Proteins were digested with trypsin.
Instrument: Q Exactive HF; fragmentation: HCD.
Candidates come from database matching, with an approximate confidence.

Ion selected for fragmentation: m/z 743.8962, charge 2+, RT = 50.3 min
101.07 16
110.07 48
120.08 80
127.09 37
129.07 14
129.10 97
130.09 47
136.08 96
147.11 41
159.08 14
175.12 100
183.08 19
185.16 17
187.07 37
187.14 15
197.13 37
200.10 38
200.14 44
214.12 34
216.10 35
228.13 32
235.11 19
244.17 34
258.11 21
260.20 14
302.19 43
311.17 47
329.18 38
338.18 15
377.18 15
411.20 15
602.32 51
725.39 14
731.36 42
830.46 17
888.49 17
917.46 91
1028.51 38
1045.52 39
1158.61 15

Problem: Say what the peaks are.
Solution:
y1 175.12
y5 602.32
y6 731.36
y8 917.46
y9 1045.52
y10 1158.61
b3 329.18
b2-H2O 197.13
b3-H2O 311.17
a2 187.14
imm Q 101.07

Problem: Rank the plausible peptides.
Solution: LTNLQSVEALQDR, 0.99